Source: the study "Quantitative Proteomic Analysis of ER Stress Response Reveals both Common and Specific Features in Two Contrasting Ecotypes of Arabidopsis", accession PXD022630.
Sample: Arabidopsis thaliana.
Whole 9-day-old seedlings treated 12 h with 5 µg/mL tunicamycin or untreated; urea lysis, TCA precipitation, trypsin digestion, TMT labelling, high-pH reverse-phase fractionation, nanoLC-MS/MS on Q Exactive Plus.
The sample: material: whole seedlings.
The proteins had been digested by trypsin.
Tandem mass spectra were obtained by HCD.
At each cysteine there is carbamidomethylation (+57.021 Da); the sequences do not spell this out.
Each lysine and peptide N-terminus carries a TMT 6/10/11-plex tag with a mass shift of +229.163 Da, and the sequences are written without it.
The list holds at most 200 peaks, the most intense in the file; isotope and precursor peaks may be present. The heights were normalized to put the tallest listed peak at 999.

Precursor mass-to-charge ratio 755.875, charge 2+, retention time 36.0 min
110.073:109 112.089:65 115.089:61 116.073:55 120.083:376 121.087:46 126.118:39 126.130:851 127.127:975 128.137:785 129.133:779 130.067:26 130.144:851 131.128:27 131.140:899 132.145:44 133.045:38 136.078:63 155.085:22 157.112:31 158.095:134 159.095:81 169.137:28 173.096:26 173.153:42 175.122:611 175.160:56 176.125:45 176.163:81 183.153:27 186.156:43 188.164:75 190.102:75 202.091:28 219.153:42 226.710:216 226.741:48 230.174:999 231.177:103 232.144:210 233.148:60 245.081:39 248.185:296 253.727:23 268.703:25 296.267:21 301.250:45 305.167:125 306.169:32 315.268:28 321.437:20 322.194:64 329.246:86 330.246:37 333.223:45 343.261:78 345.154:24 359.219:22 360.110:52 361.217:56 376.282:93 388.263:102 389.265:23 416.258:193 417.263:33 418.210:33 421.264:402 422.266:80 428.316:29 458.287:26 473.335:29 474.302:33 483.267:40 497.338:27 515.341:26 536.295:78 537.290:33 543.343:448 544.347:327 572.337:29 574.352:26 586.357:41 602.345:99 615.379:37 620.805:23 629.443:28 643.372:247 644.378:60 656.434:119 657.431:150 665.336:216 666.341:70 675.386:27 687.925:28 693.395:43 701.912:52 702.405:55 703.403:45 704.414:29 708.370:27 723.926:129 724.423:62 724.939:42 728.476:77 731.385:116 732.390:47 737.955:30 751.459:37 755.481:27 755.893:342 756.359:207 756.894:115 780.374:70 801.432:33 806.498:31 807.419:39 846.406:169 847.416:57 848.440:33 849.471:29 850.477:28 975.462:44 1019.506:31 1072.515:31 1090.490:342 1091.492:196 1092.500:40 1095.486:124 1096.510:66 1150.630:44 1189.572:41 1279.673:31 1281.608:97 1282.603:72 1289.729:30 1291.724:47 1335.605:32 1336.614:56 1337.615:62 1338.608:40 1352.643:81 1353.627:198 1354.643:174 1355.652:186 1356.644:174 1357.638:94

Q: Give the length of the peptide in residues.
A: 9 residues.

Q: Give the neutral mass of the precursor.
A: By the relation M = (m/z − 1.00728) × 2, M is 1509.735 Da.

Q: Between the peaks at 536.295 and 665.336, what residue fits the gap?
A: The interval measures 129.041 and matches glutamate (E), residue mass 129.043.

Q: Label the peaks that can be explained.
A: [(230.174, "cleaved tag"), (127.127, "reporter ion"), (131.140, "reporter ion"), (130.144, "reporter ion"), (126.130, "reporter ion"), (128.137, "reporter ion"), (129.133, "reporter ion"), (175.122, "y1"), (421.264, "y3"), (120.083, "imm F"), (1090.490, "b6"), (665.336, "y5"), (1091.492, "b6 iso1"), (416.258, "b1"), (846.406, "b4"), (158.095, "y1-NH3"), (305.167, "y2-NH3"), (1095.486, "y8"), (731.385, "b3"), (231.177, "cleaved tag iso1"), (388.263, "a1"), (602.345, "b2"), (159.095, "imm W"), (422.266, "y3 iso1"), (536.295, "y4"), (666.341, "y5 iso1"), (780.374, "y6"), (112.089, "imm R-NH3"), (322.194, "y2"), (1337.615, "b8 iso1"), (847.416, "b4 iso1"), (1336.614, "b8"), (360.110, "DED internal"), (732.390, "b3 iso1"), (121.087, "imm F iso1"), (176.125, "y1 iso1"), (975.462, "b5"), (132.145, "reporter ion iso1"), (1189.572, "b7"), (1338.608, "b8 iso2"), (1092.500, "b6 iso2"), (126.118, "reporter ion"), (417.263, "b1 iso1"), (537.290, "y4 iso1"), (306.169, "y2-NH3 iso1"), (157.112, "y1-H2O"), (574.352, "a2"), (389.265, "a1 iso1")]

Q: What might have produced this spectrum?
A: WWEDEDVFR (near certain)

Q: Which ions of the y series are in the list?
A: y1, y2, y3, y4, y5, y6 and y8.

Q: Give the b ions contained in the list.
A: b1, b2, b3, b4, b5, b6, b7 and b8.

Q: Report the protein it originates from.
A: Leucine--tRNA ligase, cytoplasmic (At1g09620, F4I116), residues 24 to 32 (other genes whose proteins hold it: 6).